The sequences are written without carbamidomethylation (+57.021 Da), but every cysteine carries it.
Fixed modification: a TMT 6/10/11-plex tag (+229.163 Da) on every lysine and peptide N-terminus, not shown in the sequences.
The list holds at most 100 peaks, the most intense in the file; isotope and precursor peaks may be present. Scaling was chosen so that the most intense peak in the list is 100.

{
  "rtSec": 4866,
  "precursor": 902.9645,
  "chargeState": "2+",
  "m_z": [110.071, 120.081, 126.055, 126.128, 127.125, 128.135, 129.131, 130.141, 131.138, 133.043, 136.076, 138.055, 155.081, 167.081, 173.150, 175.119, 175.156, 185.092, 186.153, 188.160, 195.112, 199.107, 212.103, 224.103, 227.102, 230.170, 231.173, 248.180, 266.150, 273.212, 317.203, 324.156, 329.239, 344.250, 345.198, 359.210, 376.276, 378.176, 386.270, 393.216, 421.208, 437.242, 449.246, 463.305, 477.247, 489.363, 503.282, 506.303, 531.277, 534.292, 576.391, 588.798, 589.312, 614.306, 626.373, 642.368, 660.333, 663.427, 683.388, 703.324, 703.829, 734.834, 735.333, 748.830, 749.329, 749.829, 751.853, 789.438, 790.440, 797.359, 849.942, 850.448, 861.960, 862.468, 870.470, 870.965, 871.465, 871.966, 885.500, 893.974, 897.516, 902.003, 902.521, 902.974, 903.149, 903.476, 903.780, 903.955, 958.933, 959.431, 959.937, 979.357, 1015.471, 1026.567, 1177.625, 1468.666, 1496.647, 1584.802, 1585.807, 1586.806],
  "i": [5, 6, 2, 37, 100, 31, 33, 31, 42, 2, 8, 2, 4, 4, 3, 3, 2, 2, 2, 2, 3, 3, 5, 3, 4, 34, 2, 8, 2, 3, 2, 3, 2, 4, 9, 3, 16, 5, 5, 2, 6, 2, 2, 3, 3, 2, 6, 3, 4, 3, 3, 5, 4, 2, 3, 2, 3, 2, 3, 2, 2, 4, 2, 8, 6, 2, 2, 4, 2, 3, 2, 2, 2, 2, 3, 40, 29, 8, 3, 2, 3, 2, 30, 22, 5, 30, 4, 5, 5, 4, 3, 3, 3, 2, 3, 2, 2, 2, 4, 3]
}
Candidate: DWM(ox)TESFSSLK
Assignment confidence: 0.99
Formula: C75[13C]8H127N15[15N]2O25S | Calculated monoisotopic mass: 1803.9119 Da | Matched intensity: 57% | Bonds covered: 8 of 10 | Taxon: Bos taurus | Order taken from the database: M3-T4, S6-F7
Peak annotations: 376.276 y1+, 489.363 y2+, 576.391 y3+, 663.427 y4+, 897.516 y6+, 1026.567 y7+, 345.198 b1+, 531.277 b2+, 317.203 a1+, 503.282 a2+, 870.965 precursor-CH4SO++, 120.081 imm(F), 230.170 whole tag, 126.128 reporter ion, 127.125 reporter ion, 128.135 reporter ion, 129.131 reporter ion, 130.141 reporter ion, 131.138 reporter ion, 231.173 whole tag M+1, 871.465 precursor-CH4SO++ M+1, 871.966 precursor-CH4SO++ M+2

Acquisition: Organism(s): Bos taurus. Sample conditions: material: serum; time: 12-24 h after calving; mixed groups: retained placenta and physiologic puerperium samples plus pooled internal standard. The proteins underwent trypsin digestion. The instrument was Q Exactive.